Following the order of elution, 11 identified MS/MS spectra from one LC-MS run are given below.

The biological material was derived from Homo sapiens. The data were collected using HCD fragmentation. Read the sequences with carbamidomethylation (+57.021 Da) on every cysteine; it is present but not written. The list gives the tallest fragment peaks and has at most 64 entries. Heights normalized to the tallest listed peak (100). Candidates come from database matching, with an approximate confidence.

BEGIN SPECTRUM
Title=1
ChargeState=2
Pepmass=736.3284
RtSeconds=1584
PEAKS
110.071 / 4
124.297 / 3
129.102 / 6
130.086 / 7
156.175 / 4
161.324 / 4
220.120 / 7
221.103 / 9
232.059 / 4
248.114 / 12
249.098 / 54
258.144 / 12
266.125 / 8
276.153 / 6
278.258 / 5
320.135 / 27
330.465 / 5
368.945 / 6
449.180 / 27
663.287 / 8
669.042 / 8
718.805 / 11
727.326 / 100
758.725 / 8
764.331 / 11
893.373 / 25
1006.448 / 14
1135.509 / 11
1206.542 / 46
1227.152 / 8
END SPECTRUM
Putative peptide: QHAELETEEEEK, high
Formula: C60H94N16O27
Explained intensity: 82%
Protein's organism: Homo sapiens
Observed mass: 1470.642 Da
Explained peaks: 110.071 immonium H, 129.102 y1-H2O, 130.086 y1-NH3, 248.114 b2-H2O, 249.098 b2-NH3, 258.144 y2-H2O, 266.125 b2, 276.153 y2, 320.135 b3-NH3, 449.180 b4-NH3, 663.287 y5, 727.326 precursor-H2O++, 764.331 y6, 893.373 y7, 1006.448 y8, 1135.509 y9, 1206.542 y10

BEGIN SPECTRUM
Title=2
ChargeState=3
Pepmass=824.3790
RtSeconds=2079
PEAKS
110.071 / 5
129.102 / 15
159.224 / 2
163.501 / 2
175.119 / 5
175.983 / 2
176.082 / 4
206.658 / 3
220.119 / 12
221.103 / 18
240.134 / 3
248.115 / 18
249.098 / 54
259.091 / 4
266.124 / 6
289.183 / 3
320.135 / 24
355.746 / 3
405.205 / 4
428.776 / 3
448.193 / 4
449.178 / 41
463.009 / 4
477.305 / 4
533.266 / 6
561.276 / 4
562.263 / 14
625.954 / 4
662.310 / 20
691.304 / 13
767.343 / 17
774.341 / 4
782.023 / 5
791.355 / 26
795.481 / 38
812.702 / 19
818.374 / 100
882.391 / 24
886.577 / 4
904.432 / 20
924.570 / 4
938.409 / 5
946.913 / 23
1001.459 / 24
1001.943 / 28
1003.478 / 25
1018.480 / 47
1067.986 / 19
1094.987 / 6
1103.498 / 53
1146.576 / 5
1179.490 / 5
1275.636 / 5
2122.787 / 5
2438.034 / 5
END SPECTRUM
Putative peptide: QHAELETEEEEKNLEEQTER, high
Formula: C100H159N29O44
Explained intensity: 77%
Protein's organism: Homo sapiens
Observed mass: 2470.115 Da
Explained peaks: 110.071 immonium H, 175.119 y1, 248.115 b2-H2O, 249.098 b2-NH3, 259.091 internal EE, 266.124 b2, 320.135 b3-NH3, 405.205 y3, 448.193 b4-H2O, 449.178 b4-NH3, 533.266 y4, 561.276 b5-H2O, 562.263 b5-NH3, 662.310 y5, 691.304 b6-NH3, 767.343 y12++, 774.341 y6-NH3, 791.355 y6, 818.374 precursor-H2O+++, 882.391 y14++, 904.432 y7, 938.409 b8, 946.913 y15++, 1001.459 y8-NH3, 1003.478 y16++, 1018.480 y8, 1067.986 y17++, 1094.987 y18-NH3++, 1103.498 y18++, 1146.576 y9, 1179.490 b10-NH3, 1275.636 y10

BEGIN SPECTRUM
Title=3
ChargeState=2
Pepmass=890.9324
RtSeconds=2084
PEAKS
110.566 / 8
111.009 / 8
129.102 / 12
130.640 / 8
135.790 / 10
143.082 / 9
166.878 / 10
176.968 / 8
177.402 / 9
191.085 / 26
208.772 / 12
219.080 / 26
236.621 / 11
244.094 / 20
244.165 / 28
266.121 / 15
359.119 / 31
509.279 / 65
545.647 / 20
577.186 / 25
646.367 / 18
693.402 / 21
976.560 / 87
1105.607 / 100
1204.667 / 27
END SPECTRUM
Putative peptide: SMDQDVESPVAIHQPK, fairly high
Formula: C75H121N21O27S
Explained intensity: 79%
Protein's organism: Homo sapiens
Observed mass: 1779.850 Da
Explained peaks: 129.102 y1-H2O, 191.085 a2, 219.080 b2, 244.094 internal DQ, 244.165 y2, 359.119 internal DQD, 509.279 y4, 577.186 b5, 646.367 internal PVAIHQ, 693.402 y6, 976.560 y9, 1105.607 y10, 1204.667 y11

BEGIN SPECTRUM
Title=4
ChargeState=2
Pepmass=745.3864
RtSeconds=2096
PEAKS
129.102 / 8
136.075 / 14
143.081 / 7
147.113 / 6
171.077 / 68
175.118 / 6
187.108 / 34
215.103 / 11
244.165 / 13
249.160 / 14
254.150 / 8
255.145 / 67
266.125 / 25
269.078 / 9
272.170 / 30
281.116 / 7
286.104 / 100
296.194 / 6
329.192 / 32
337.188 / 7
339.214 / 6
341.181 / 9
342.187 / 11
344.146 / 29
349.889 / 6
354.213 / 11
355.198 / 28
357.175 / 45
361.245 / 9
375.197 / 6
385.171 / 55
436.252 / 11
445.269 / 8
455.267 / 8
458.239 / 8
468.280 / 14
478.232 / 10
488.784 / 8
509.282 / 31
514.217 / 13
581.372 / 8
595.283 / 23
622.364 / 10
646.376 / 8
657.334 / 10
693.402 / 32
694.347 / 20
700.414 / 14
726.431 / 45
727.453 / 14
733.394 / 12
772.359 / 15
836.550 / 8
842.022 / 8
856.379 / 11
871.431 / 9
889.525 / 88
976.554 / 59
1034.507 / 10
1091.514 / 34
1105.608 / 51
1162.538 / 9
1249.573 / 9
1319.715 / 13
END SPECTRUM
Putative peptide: [Acetyl]-QDVESPVAIHQPK, high
Formula: C65H104N18O22
Explained intensity: 58%
Protein's organism: Homo sapiens
Observed mass: 1488.758 Da
Explained peaks: 129.102 y1-H2O, 143.081 a1, 147.113 y1, 171.077 b1, 187.108 internal DV-CO, 215.103 internal DV, 244.165 y2, 266.125 internal HQ, 269.078 b2-NH3, 286.104 b2, 344.146 internal DVE, 354.213 y3-H2O, 355.198 y3-NH3, 357.175 a3, 385.171 b3, 445.269 y8++, 488.784 y9++, 509.282 y4, 514.217 b4, 622.364 y5, 693.402 y6, 889.525 y8, 976.554 y9, 1105.608 y10, 1319.715 y12

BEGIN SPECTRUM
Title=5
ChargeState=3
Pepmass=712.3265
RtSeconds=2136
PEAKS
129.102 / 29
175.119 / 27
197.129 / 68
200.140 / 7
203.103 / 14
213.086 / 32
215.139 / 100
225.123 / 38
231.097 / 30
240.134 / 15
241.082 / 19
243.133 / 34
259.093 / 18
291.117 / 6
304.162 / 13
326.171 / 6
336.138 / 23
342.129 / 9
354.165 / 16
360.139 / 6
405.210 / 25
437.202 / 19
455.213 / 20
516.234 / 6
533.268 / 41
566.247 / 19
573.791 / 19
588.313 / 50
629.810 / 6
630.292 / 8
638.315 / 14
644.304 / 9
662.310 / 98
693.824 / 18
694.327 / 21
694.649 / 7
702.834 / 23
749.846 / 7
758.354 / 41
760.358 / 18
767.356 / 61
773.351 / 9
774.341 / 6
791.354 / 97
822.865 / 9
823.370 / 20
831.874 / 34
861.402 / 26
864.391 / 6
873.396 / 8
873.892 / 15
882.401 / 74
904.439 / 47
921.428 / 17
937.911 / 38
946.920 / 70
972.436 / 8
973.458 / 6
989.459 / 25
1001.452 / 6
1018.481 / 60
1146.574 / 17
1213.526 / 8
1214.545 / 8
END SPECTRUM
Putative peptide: ELETEEEEKNLEEQTER, high
Formula: C86H139N23O40
Explained intensity: 76%
Protein's organism: Homo sapiens
Observed mass: 2133.958 Da
Explained peaks: 175.119 y1, 203.103 internal ET-CO, 213.086 internal ET-H2O, 215.139 a2, 225.123 b2-H2O, 231.097 internal ET, 241.082 internal EE-H2O, 243.133 b2, 259.093 internal EE, 304.162 y2, 342.129 internal ETE-H2O, 354.165 b3-H2O, 360.139 internal ETE, 405.210 y3, 455.213 b4-H2O, 516.234 internal EEEK, 533.268 y4, 573.791 y9++, 638.315 y10++, 644.304 y5-H2O, 662.310 y5, 693.824 y11-H2O++, 694.327 y11-NH3++, 702.834 y11++, 758.354 y12-H2O++, 767.356 y12++, 791.354 y6, 822.865 y13-H2O++, 823.370 y13-NH3++, 831.874 y13++, 873.396 y14-H2O++, 873.892 y14-NH3++, 882.401 y14++, 904.439 y7, 937.911 y15-H2O++, 946.920 y15++, 1001.452 y8-NH3, 1018.481 y8, 1146.574 y9, 1213.526 b10-H2O

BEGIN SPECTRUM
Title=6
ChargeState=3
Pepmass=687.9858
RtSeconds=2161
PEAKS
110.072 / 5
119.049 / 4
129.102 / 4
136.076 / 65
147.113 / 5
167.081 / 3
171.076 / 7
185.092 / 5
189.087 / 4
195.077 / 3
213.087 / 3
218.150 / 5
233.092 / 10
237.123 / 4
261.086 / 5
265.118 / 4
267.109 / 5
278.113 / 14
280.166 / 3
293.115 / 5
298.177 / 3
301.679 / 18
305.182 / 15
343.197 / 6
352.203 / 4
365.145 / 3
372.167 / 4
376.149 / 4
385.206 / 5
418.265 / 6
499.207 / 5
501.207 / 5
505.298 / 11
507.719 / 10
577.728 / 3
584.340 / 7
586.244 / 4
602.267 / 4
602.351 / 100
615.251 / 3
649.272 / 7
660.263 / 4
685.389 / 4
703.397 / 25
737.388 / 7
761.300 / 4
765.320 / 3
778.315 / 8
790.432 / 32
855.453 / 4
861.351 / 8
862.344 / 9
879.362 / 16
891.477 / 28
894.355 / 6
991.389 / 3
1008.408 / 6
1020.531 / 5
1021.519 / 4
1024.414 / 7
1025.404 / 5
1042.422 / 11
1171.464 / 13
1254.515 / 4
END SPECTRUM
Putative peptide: YNSFHETYETSTPSLSAK, high
Formula: C91H132N22O33
Explained intensity: 85%
Protein's organism: Homo sapiens
Observed mass: 2060.936 Da
Explained peaks: 110.072 immonium H, 129.102 y1-H2O, 136.076 immonium Y, 147.113 y1, 167.081 internal PS-H2O, 171.076 internal TS-H2O, 185.092 internal PS, 189.087 internal TS, 218.150 y2, 237.123 internal TY-CO, 261.086 b2-NH3, 265.118 internal TY, 267.109 internal HE, 278.113 b2, 280.166 internal PSL-H2O, 293.115 internal YE, 298.177 internal PSL, 301.679 y6++, 305.182 y3, 343.197 y7-H2O++, 352.203 y7++, 365.145 b3, 372.167 internal SFH, 385.206 internal PSLS, 418.265 y4, 501.207 internal SFHE, 505.298 y5, 577.728 b9-NH3++, 584.340 y6-H2O, 586.244 b9++, 602.351 y6, 649.272 b5, 685.389 y7-H2O, 703.397 y7, 778.315 b6, 790.432 y8, 861.351 b7-H2O, 862.344 b7-NH3, 879.362 b7, 891.477 y9, 1024.414 b8-H2O, 1025.404 b8-NH3, 1042.422 b8, 1171.464 b9, 1254.515 b10-H2O

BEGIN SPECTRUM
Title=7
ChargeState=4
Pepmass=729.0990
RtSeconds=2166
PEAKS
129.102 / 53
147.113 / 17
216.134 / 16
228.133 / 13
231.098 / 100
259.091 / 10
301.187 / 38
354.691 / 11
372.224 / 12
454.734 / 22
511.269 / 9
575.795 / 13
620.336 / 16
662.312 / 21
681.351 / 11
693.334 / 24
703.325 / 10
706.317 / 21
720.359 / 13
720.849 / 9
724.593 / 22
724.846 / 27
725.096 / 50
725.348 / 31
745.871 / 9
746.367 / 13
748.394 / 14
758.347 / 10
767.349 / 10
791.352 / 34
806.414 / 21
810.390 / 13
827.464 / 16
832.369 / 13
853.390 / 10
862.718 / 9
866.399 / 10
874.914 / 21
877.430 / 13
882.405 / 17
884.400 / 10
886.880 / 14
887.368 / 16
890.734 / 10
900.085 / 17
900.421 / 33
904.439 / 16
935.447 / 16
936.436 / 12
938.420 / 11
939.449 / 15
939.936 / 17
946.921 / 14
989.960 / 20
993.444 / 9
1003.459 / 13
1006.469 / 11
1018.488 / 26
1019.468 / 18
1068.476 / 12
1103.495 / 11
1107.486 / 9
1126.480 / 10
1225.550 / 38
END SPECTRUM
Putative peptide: SKLNQHAELETEEEEKNLEEQTER, fairly high
Formula: C119H193N35O50
Explained intensity: 41%
Protein's organism: Homo sapiens
Observed mass: 2912.367 Da
Explained peaks: 216.134 b2, 354.691 b6++, 454.734 b8++, 511.269 b9++, 575.795 b10++, 662.312 y5, 724.593 precursor-H2O++++, 724.846 precursor-NH3++++, 725.096 precursor-NH3++++ isotope, 725.348 precursor-NH3++++ 2nd isotope, 746.367 b13-H2O++, 758.347 y12-H2O++, 767.349 y12++, 791.352 y6, 882.405 y14++, 884.400 b15++, 900.085 y22+++, 900.421 y22+++ isotope, 904.439 y7, 938.420 y15-NH3++, 939.449 b16-H2O++, 939.936 b16-NH3++, 946.921 y15++, 1003.459 y16++, 1018.488 y8, 1103.495 y18++

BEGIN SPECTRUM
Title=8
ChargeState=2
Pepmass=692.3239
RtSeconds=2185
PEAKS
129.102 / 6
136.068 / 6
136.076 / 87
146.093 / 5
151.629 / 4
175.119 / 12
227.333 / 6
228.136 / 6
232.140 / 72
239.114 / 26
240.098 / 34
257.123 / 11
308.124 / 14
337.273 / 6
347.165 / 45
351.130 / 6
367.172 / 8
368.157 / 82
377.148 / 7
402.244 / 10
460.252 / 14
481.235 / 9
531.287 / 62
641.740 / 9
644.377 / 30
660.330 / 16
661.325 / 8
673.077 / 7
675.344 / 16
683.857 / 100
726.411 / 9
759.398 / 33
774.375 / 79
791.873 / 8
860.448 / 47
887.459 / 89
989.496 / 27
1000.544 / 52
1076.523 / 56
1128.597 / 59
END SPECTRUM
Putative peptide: SGYSETDLALN[Deamidated]GR, high
Formula: C57H90N16O24
Explained intensity: 43%
Protein's organism: Homo sapiens
Observed mass: 1382.633 Da
Explained peaks: 136.076 immonium Y, 175.119 y1, 232.140 y2, 308.124 b3, 347.165 y3, 377.148 b4-H2O, 460.252 y4, 531.287 y5, 644.377 y6, 759.398 y7, 860.448 y8, 989.496 y9, 1076.523 y10

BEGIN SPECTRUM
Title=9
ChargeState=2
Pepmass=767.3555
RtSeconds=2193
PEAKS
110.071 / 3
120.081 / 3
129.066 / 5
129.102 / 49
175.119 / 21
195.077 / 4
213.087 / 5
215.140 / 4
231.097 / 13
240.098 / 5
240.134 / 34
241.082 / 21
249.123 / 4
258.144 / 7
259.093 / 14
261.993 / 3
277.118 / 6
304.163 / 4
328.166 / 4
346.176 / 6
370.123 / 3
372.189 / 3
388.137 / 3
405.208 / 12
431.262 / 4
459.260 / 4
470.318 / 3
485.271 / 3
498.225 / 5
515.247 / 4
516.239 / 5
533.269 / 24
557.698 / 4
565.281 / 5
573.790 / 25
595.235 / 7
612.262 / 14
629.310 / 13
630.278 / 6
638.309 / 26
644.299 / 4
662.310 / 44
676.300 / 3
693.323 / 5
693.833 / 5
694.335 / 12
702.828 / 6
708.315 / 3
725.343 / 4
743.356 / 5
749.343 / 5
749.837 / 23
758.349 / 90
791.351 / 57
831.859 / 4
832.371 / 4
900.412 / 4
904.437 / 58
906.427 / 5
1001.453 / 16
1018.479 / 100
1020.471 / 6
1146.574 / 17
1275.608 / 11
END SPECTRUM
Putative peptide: EEEKNLEEQTER, high
Formula: C61H100N18O28
Explained intensity: 77%
Protein's organism: Homo sapiens
Observed mass: 1532.696 Da
Explained peaks: 175.119 y1, 231.097 a2, 240.134 internal EK-H2O, 241.082 b2-H2O, 258.144 internal EK, 259.093 b2, 304.163 y2, 370.123 b3-H2O, 372.189 b6++, 388.137 b3, 405.208 y3, 485.271 internal EKNL, 498.225 b4-H2O, 516.239 b4, 533.269 y4, 565.281 y9-NH3++, 573.790 y9++, 612.262 b5-H2O, 629.310 y10-H2O++, 630.278 b5, 638.309 y10++, 644.299 y5-H2O, 662.310 y5, 693.833 y11-H2O++, 702.828 y11++, 725.343 b6-H2O, 743.356 b6, 758.349 precursor-H2O++, 791.351 y6, 904.437 y7, 1001.453 b8, 1018.479 y8, 1146.574 y9, 1275.608 y10

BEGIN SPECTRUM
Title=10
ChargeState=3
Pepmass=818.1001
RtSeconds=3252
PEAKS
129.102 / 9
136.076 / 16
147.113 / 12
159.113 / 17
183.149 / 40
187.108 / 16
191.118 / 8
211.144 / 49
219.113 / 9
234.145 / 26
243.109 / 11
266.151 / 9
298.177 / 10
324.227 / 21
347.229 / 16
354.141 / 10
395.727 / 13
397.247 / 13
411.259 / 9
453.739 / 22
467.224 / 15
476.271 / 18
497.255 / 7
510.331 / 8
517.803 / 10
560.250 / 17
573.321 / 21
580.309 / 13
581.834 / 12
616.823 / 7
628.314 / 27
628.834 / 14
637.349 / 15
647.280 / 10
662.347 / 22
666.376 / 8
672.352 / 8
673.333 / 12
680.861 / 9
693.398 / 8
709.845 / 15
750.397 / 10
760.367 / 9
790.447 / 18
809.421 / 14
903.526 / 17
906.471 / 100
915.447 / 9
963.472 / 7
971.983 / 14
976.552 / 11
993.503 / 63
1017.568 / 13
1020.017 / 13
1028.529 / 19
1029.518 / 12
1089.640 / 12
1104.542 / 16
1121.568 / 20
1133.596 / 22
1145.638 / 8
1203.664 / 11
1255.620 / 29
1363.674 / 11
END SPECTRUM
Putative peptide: VSPLIISHEINQQSPFWEISK, high
Formula: C113H174N28O33
Explained intensity: 70%
Protein's organism: Homo sapiens
Observed mass: 2451.278 Da
Explained peaks: 129.102 y1-H2O, 147.113 y1, 159.113 a2, 183.149 internal PL-CO, 187.108 b2, 211.144 internal PL, 234.145 y2, 243.109 internal NQ, 266.151 b3-H2O, 298.177 internal SPL, 324.227 internal PLI, 347.229 y3, 354.141 internal SHE, 397.247 b4, 411.259 internal SPLI, 453.739 y7++, 467.224 internal ISHE, 476.271 y4, 497.255 y8++, 510.331 b5, 560.250 internal PFWE, 662.347 y5, 666.376 b12++, 673.333 y11-H2O++, 760.367 internal PFWEIS, 809.421 y6, 906.471 y7, 915.447 y15++, 963.472 y16-NH3++, 971.983 y16++, 976.552 b9, 993.503 y8, 1020.017 y17-NH3++, 1028.529 y17++, 1089.640 b10, 1104.542 y9-NH3, 1121.568 y9, 1133.596 y19++, 1203.664 b11, 1363.674 y11

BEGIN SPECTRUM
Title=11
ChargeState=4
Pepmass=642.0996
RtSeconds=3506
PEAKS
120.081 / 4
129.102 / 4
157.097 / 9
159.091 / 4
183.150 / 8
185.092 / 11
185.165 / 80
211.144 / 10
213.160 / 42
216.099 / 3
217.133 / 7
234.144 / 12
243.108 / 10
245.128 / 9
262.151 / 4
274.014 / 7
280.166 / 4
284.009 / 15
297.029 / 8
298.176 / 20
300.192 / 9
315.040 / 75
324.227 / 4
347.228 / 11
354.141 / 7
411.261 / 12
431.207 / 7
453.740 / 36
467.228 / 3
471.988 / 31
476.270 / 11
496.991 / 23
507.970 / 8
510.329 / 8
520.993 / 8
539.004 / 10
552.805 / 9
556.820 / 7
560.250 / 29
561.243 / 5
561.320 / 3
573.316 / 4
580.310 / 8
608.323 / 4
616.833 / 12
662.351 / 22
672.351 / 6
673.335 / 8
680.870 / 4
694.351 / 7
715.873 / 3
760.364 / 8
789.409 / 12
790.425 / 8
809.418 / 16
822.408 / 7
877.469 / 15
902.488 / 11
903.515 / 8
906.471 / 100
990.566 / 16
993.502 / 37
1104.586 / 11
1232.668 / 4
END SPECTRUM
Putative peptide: LVSPLIISHEINQQSPFWEISK, fairly high
Formula: C119H185N29O34
Explained intensity: 61%
Protein's organism: Homo sapiens
Observed mass: 2564.369 Da
Explained peaks: 120.081 immonium F, 129.102 y1-H2O, 157.097 internal SP-CO, 159.091 immonium W, 183.150 internal PL-CO, 185.092 internal SP, 185.165 a2, 211.144 internal PL, 213.160 b2, 216.099 internal QS, 217.133 internal PF-CO, 234.144 y2, 243.108 internal NQ, 245.128 internal PF, 280.166 internal SPL-H2O, 298.176 internal SPL, 300.192 b3, 324.227 internal PLI, 347.228 y3, 354.141 internal SHE, 411.261 internal SPLI, 431.207 internal PFW, 453.740 y7++, 467.228 internal ISHE, 476.270 y4, 510.329 b5, 560.250 internal PFWE, 662.351 y5, 673.335 y11-H2O++, 760.364 internal PFWEIS, 809.418 y6, 906.471 y7, 993.502 y8